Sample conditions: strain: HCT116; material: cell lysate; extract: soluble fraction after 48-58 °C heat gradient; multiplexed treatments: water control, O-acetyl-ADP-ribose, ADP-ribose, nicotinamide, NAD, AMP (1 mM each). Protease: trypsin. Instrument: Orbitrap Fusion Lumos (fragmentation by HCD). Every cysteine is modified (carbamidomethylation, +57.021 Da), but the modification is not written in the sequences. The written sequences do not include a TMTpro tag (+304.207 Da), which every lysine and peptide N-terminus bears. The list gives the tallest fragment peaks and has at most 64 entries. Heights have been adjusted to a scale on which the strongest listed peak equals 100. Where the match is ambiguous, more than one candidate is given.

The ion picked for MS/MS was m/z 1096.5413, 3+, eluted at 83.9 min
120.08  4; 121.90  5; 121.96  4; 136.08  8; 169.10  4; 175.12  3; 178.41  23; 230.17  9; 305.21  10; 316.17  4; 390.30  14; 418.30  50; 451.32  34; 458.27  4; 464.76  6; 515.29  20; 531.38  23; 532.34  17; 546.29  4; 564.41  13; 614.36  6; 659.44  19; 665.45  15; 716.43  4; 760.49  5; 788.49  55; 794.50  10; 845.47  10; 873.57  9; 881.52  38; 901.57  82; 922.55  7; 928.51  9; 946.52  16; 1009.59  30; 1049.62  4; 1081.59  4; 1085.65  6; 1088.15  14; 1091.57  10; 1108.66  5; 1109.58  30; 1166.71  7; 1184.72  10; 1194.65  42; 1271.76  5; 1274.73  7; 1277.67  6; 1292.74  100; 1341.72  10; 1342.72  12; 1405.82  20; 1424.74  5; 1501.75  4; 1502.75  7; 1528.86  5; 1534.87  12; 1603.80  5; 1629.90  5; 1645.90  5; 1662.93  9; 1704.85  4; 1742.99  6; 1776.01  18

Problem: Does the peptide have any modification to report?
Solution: Negative.

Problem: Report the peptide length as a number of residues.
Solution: Residue count: 27.

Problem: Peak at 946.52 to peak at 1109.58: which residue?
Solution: Subtraction gives 163.06, which matches the residue mass of tyrosine (Y) (163.06).

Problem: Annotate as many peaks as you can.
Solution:
175.12  y1 +R
458.27  y4 +PSV
515.29  y5 +G
614.36  y6 +V
881.52  y9 +PGL
1194.65  y12 +PSE
1341.72  y13 +F
1501.75  y14 +C
418.30  b1 +I
532.34  b2 +N
716.43  b4 +PS
845.47  b5 +E
946.52  b6 +T
1109.58  b7 +Y
1277.67  b9 +PA
1424.74  b10 +F
928.51  b6-H2O
1091.57  b7-H2O
390.30  a1
1081.59  a7
316.17  int(PAF)
120.08  immonium F
136.08  immonium Y
305.21  tag ion
1342.72  y13 iso1
1502.75  y14 iso1

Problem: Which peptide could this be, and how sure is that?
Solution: INPSETYPAFCTTCFPSEPGLVGPSVR
Confidence: 99%
Runners-up: none

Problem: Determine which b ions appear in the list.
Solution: b1, b2, b4, b5, b6, b7, b9 and b10.